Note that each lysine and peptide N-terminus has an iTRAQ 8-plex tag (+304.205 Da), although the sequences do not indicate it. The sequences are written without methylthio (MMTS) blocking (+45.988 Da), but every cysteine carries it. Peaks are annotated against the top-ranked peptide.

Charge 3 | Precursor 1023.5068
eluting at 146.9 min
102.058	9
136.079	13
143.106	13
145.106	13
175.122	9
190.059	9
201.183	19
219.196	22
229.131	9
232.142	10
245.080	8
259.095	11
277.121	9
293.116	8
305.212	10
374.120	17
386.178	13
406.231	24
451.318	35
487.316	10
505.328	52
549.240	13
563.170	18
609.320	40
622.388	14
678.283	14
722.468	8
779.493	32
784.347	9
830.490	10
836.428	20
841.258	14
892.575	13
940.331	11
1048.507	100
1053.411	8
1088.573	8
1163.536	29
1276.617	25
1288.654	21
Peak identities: 175.122 y1 +R, 232.142 y2 +G, 836.428 y8, 1048.507 y10 +PD, 1163.536 y11 +D, 1276.617 y12 +L, 505.328 b2 +TV, 830.490 b5 +PLD, 1088.573 b8 +GSN, 1288.654 b10 +EA, 487.316 b2-H2O, 305.212 cleaved tag
Possible peptides:
1) TVPLDGSNEAFEEVLDPDFGESAIGR, probability 90%
Mods: only the fixed ones
Elemental formula: C127[13C]7H206N33[15N]O48
Calculated monoisotopic mass: 3067.4929 Da
Matched intensity: 41%
Bond coverage: 10 of 25
Protein match: Alkaline/neutral invertase (LLUT_LOCUS7953, A0AAV1WCY6)
Measured neutral mass: 3067.499 Da

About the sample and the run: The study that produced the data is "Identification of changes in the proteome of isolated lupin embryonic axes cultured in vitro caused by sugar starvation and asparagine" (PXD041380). Species listed for the study: Lupinus albus and Lupinus mutabilis. Axes ground in liquid nitrogen, Tris buffer extraction, TCA/acetone precipitation, FASP digestion, iTRAQ 8plex labelling, pooled, high-pH reversed-phase fractionation (25 fractions), LC-MS/MS on Q Exactive. Conditions of this sample: material: embryonic axes; time: 96 h in vitro culture; medium: Heller medium. Protease used: trypsin. Run on Q Exactive.